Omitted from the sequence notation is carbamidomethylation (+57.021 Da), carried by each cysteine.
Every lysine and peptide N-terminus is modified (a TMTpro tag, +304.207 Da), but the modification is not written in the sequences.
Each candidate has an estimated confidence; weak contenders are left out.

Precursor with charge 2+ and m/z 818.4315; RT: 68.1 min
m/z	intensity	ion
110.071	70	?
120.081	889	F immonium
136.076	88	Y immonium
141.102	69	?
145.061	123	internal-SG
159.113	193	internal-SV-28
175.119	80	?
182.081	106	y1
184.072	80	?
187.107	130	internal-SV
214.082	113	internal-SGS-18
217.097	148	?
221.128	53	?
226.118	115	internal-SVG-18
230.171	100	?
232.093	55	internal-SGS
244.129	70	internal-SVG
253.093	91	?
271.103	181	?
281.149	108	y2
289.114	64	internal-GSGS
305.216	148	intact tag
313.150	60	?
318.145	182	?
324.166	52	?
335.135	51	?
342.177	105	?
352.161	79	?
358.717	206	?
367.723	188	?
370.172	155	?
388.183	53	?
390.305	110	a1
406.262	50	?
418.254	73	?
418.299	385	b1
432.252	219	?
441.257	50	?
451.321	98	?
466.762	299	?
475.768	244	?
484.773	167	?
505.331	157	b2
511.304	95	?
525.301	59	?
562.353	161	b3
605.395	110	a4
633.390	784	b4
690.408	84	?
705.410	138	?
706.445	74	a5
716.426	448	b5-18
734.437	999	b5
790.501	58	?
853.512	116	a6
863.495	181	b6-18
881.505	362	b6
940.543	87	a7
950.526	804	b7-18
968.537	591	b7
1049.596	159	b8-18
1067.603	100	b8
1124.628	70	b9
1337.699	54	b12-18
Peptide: ISGATFSVGSGSVY, near certain, 99%
Mods: only the fixed ones | Precursor error: +0.5 ppm | Matched intensity: 69% | Backbone bonds with an ion: 11 of 13 | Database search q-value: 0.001 | Protein: Proteasome subunit beta type-5 (PSMB5, P28074) | Species: Homo sapiens | Neutral mass: 1634.848 Da | Specificity: one end was not made by the enzyme | Stretches of unproven order: S10-S12

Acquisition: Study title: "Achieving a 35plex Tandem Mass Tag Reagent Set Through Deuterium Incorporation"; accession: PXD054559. The sample was prepared from Homo sapiens. Recorded for this sample: material: cells. Cleavage enzyme: trypsin. Fragmented by HCD.